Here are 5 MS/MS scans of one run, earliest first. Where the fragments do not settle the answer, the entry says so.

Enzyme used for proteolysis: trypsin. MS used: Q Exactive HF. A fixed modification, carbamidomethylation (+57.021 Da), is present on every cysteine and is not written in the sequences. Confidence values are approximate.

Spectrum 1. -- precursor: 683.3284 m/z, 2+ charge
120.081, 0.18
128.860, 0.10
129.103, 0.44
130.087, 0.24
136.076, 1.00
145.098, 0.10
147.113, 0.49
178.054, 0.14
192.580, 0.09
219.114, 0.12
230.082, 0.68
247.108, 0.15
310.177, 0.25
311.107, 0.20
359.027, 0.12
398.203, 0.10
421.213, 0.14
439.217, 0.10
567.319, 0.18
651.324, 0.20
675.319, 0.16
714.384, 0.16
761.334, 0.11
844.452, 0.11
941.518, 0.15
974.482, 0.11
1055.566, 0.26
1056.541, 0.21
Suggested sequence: none found
Observed mass: 1364.642 Da

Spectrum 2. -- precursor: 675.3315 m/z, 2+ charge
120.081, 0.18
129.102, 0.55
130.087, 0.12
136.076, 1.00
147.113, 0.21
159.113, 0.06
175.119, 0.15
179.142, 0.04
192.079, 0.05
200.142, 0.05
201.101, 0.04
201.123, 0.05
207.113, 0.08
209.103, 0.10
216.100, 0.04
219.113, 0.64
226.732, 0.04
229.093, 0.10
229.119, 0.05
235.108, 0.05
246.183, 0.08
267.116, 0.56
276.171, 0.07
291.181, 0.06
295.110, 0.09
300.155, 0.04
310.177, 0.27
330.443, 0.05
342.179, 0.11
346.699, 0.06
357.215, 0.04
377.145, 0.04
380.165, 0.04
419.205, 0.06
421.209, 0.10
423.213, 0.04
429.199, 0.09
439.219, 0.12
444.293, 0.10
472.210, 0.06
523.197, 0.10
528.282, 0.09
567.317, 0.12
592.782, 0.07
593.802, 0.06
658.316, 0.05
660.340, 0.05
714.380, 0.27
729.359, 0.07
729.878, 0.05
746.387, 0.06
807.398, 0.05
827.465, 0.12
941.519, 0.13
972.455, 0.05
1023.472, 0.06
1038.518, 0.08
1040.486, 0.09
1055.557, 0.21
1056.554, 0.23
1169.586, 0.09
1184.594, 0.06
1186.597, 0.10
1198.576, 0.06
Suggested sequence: no confident match
Observed mass: 1348.648 Da

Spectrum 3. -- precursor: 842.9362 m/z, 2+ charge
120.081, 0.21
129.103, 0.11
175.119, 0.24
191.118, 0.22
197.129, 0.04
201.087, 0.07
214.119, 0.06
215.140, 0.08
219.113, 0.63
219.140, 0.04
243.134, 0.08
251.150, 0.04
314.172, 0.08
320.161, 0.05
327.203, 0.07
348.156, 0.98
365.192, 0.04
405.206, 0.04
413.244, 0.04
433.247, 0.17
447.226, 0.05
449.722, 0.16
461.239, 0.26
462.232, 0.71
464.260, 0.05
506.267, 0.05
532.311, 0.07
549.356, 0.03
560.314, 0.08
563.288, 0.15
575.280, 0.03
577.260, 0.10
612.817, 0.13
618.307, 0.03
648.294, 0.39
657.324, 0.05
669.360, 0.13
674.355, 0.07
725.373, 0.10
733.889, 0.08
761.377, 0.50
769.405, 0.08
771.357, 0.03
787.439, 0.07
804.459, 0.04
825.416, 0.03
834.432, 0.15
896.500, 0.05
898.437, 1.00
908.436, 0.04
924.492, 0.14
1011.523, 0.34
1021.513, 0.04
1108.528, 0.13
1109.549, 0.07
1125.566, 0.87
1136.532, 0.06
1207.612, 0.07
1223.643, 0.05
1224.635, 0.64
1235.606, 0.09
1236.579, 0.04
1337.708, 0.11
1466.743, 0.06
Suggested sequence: FAEIVNLHLADGSE[Methyl]R (0.85)
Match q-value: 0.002
Observed mass: 1683.858 Da
Fragment assignments:
175.119,y1
405.206,y3
462.232,y4
577.260,y5
648.294,y6
761.377,y7
898.437,y8
449.722,y8++
1011.523,y9
506.267,y9++
1125.566,y10
563.288,y10++
1224.635,y11
612.817,y11++
1337.708,y12
669.360,y12++
1466.743,y13
733.889,y13++
769.405,y14++
219.113,b2
348.156,b3
461.239,b4
560.314,b5
674.355,b6
787.439,b7
924.492,b8
1223.643,b11
1108.528,y10-NH3
1207.612,y11-NH3
725.373,y13-NH3++
657.324,b6-NH3
191.118,a2
320.161,a3
433.247,a4
532.311,a5
896.500,a8
834.432,precursor-NH3++
201.087,internal-AE
214.119,internal-VN
215.140,internal-EI-CO
243.134,internal-EI
251.150,internal-LH
314.172,internal-AEI
327.203,internal-IVN
365.192,internal-NLH
464.260,internal-VNLH
120.081,imm(F)

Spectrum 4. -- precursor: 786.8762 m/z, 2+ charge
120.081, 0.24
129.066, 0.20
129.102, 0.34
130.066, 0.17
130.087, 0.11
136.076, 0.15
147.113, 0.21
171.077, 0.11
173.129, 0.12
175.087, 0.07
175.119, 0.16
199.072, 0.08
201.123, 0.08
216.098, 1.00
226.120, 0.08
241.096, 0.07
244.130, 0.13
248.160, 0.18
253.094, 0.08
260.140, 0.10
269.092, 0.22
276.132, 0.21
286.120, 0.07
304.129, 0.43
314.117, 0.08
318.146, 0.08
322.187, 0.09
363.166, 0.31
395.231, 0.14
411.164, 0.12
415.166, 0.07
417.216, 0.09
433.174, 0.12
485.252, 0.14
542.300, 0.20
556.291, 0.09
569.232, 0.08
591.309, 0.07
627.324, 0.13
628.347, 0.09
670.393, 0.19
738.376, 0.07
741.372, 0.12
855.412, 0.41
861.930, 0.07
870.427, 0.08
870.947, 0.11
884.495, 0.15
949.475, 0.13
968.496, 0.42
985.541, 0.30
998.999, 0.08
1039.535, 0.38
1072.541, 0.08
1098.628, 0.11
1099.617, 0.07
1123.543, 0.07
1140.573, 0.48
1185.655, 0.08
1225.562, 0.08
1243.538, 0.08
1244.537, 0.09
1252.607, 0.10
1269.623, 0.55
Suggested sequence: TW[Oxidation]ETAINNAAYFR (0.75)
Observed mass: 1571.738 Da
Fragment assignments:
175.119,y1
322.187,y2
485.252,y3
556.291,y4
627.324,y5
741.372,y6
855.412,y7
968.496,y8
1039.535,y9
1140.573,y10
1269.623,y11
304.129,b2
433.174,b3
1123.543,y10-NH3
1252.607,y11-NH3
286.120,b2-H2O
415.166,b3-H2O
276.132,a2
120.081,imm(F)
136.076,imm(Y)

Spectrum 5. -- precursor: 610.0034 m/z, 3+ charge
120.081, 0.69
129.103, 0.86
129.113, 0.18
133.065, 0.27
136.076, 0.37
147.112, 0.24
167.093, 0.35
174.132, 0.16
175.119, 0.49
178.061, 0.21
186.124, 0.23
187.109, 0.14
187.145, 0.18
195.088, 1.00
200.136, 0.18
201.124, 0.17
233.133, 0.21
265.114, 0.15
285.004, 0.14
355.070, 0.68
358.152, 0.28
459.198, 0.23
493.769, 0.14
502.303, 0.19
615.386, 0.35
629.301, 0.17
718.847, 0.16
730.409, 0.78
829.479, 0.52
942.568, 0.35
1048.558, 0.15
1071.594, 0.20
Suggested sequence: not identified
Observed mass: 1826.988 Da